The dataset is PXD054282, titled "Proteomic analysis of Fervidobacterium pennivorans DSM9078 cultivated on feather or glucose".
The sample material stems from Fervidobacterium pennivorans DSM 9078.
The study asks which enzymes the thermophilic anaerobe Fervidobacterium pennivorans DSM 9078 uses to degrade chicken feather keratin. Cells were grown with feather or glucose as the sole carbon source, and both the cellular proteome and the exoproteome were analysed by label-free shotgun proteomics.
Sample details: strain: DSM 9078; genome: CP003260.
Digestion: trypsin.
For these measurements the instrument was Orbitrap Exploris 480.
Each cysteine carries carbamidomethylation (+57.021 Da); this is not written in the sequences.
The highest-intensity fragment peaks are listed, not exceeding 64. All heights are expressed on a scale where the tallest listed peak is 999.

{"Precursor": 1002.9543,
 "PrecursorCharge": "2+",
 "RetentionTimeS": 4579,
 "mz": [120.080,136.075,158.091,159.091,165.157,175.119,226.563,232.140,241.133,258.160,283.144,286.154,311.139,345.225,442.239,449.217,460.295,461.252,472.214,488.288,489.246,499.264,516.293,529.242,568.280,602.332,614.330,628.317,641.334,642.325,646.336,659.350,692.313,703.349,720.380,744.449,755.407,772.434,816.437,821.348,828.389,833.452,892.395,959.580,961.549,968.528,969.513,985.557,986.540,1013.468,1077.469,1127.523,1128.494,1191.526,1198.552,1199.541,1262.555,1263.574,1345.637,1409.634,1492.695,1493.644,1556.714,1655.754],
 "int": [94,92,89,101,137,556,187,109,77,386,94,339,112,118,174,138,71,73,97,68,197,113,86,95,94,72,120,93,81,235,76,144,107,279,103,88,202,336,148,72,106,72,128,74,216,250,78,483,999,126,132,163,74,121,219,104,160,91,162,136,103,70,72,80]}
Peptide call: WVYFFANGQAEGNAQM(ox)R [high]
Formula: C90H125N25O26S
Bonds covered: 10 of 16
Taxon: Fervidobacterium pennivorans
Residues the ladder does not order: W1-V2, G8-Q9, G12-M16
Matched peaks: 175.119 y1, 258.160 a2, 286.154 b2, 1198.552 y12-CH4SO, 1127.523 y11-CH4SO, 1262.555 y12, 449.217 b3, 1409.634 y13, 1077.469 y10, 892.395 y8, 1013.468 y10-CH4SO, 1191.526 y11, 692.313 y6, 828.389 y8-CH4SO, 1492.695 y14-CH4SO, 159.091 W immonium, 529.242 internal YFFA, 120.080 F immonium, 628.317 y6-CH4SO, 136.075 Y immonium, 158.091 y1-NH3, 1655.754 y15-CH4SO, 821.348 y7, 1556.714 y14